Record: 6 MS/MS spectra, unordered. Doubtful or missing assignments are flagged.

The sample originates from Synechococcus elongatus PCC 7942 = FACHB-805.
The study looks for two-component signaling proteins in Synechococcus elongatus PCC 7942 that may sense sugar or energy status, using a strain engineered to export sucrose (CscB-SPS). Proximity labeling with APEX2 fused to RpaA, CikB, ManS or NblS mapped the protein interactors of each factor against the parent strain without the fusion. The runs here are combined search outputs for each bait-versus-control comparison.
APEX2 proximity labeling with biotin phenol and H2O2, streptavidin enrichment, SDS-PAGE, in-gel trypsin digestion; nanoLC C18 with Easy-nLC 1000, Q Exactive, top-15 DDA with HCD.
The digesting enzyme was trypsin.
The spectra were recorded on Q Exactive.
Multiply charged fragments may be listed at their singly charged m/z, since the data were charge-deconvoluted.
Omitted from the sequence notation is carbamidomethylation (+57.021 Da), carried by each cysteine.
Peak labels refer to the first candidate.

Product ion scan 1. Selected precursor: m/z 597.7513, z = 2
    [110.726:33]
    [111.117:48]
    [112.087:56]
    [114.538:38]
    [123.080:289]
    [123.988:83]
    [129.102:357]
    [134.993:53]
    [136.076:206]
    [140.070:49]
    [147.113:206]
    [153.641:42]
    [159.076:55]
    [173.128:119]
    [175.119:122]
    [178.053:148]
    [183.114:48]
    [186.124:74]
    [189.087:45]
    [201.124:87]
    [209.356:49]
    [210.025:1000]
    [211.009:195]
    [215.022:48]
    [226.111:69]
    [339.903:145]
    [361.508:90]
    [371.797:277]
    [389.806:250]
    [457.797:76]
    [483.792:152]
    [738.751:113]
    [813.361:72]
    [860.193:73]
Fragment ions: none made
Hits: unidentified

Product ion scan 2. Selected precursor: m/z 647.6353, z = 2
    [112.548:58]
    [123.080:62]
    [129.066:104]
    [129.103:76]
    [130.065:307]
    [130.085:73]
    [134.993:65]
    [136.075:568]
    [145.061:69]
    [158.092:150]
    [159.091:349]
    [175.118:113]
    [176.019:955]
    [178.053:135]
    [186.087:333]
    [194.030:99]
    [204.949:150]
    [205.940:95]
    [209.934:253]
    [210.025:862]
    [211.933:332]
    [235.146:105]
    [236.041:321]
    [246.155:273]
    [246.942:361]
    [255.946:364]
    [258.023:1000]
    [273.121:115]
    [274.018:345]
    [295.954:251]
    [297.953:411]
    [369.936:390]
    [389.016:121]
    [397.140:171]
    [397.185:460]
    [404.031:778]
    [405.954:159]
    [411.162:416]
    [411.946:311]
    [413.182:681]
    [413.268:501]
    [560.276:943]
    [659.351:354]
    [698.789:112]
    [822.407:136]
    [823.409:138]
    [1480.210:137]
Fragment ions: none made
Hits: unidentified

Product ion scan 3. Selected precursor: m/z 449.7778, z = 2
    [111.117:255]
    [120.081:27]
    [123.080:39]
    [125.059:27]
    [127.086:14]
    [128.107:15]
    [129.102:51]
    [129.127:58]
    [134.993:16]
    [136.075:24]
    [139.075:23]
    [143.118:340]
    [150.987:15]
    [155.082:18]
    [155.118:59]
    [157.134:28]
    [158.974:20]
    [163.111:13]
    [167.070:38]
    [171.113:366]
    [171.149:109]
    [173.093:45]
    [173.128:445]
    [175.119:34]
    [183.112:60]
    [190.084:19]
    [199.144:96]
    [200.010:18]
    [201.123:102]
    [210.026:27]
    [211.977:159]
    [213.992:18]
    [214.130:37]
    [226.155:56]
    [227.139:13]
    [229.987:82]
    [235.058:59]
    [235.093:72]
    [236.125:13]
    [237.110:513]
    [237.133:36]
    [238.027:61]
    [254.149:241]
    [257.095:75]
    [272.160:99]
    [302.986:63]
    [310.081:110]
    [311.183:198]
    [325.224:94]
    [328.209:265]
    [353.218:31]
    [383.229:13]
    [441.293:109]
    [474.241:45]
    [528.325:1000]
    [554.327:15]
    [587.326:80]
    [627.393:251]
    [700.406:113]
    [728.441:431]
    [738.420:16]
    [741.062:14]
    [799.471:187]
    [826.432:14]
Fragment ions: 175.119 y1; 474.241 y4; 587.326 y5; 700.406 y6; 799.471 y7; 199.144 b2; 214.130 y2-H2O; 171.149 a2
Hits: {"VVILNQGR": "likely"}

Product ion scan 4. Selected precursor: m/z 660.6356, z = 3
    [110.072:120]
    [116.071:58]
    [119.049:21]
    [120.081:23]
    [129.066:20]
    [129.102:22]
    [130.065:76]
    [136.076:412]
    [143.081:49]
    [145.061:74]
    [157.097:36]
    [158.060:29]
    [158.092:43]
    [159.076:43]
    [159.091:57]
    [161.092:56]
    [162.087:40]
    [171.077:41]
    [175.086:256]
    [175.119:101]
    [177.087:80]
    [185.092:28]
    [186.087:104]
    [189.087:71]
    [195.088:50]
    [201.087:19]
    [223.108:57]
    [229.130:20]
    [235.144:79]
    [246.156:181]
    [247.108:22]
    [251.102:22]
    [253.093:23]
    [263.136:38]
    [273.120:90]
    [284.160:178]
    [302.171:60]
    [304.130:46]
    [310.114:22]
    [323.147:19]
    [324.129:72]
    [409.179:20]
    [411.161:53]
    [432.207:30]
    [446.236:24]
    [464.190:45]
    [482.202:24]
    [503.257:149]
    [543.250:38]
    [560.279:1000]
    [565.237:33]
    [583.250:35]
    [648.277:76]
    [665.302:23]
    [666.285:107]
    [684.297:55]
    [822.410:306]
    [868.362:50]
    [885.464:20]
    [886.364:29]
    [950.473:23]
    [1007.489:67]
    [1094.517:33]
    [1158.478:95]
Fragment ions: none made
Hits: unidentified

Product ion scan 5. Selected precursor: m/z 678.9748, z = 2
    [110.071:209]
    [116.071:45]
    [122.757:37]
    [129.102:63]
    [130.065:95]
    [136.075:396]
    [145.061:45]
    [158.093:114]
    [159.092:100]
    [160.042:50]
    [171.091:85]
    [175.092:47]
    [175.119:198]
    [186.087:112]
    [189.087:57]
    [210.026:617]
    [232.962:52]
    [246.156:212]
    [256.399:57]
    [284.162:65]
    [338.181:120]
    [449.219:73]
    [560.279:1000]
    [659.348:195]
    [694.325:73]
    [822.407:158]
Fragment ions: none made
Hits: none found

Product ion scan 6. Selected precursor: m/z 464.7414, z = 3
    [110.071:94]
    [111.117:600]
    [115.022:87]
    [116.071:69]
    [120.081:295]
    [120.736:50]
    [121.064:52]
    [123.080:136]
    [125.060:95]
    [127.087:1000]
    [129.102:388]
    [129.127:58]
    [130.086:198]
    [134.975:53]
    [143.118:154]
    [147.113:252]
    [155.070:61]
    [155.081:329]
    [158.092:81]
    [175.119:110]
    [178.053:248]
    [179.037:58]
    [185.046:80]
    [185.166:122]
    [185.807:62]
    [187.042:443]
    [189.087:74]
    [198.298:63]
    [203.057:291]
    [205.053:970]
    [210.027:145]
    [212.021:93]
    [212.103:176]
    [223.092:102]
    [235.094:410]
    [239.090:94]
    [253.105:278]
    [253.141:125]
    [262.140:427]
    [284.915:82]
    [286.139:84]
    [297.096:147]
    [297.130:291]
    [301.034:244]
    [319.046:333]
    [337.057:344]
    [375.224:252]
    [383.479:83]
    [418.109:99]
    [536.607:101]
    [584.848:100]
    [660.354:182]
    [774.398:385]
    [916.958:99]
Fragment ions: none made
Hits: no peptide assigned